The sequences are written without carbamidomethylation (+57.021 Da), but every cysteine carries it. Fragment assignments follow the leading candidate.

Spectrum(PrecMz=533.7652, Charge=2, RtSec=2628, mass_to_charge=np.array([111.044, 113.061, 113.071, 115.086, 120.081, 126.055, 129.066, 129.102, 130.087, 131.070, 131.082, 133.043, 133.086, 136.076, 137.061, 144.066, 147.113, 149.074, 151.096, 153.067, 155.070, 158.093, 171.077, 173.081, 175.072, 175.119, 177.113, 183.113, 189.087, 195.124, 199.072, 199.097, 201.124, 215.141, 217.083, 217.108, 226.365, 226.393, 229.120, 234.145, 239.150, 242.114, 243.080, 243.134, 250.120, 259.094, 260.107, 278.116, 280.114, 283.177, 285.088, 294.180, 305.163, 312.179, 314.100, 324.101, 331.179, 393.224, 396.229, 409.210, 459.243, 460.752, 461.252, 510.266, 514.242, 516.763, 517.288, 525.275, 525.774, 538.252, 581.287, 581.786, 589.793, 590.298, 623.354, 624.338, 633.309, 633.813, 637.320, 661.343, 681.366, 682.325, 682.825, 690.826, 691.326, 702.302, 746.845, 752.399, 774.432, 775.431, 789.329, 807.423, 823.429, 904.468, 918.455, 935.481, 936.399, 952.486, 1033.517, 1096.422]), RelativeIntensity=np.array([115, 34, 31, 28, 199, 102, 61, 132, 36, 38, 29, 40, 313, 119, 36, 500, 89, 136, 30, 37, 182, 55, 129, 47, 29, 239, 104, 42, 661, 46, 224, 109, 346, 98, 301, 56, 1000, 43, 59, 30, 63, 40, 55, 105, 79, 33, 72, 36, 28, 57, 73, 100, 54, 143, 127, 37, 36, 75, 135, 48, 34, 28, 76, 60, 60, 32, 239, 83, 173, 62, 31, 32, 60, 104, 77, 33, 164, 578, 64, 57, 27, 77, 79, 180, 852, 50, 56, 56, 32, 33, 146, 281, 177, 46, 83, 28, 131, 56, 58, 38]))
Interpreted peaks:
ion	m/z
y1 +K	147.113
y2 +F	294.180
y3 +D	409.210
y4 +E	538.252
y5 +V	637.320
y7 +GL	807.423
y8 +Q	935.481
b2 +MQ	260.107
y1-H2O	129.102
y1-NH3	130.087
y8-NH3	918.455
y8-H2O^2	459.243
b2-NH3	243.080
F immonium	120.081
Shortlist: {"MQGLVEDFK": 0.90}
Elemental formula: C47H75N11O15S | Bond coverage: 7 of 8 | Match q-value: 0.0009 | Measured neutral mass: 1065.516 Da

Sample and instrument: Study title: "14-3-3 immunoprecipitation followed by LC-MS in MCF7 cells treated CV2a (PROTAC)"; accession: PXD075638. The sample comes from Homo sapiens. Sample conditions: strain: MCF7; material: cells; extract: pan-14-3-3 immunoprecipitation. The proteins had been digested by trypsin. Spectra were acquired by HCD fragmentation; the instrument was Orbitrap Exploris 480.